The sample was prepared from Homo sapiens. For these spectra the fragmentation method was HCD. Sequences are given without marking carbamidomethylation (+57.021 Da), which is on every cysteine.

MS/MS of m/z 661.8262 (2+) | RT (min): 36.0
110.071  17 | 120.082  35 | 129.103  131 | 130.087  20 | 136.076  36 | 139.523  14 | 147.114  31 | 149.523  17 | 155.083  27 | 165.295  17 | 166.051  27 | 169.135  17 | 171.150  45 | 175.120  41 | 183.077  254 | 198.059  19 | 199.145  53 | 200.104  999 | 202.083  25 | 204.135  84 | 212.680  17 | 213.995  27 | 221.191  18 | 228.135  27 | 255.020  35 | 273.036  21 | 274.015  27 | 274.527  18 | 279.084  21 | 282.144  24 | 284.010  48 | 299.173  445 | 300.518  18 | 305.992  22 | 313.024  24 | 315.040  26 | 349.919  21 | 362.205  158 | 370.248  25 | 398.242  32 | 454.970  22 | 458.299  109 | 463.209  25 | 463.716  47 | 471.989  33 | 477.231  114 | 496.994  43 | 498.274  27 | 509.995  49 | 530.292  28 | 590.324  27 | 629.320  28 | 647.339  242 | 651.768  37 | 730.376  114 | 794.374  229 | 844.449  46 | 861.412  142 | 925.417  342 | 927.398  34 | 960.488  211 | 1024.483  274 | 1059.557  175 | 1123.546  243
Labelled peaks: 147.114 [y1] | 204.135 [y2] | 362.205 [y4] | 477.231 [y5] | 647.339 [y7] | 794.374 [y8] | 925.417 [y9] | 463.209 [y9^2] | 1024.483 [y10] | 1123.546 [y11] | 200.104 [b2] | 299.173 [b3] | 398.242 [b4] | 129.103 [y1-18] | 130.087 [y1-17] | 730.376 [y8-64] | 861.412 [y9-64] | 960.488 [y10-64] | 1059.557 [y11-64] | 183.077 [b2-17] | 282.144 [b3-17] | 370.248 [a4] | 171.150 [int. VV-28] | 199.145 [int. VV] | 228.135 [int. QV] | 279.084 [int. MM[+15.9949]]
Proposed sequence: AQVVMM[+15.9949]GLDSAGK, 99%
Modified residues: oxidation on M6; Molecular formula: C54H95N15O19S2; Calculated monoisotopic mass: 1321.6370 Da; Backbone bonds with an ion: 9 of 12; Organism: Homo sapiens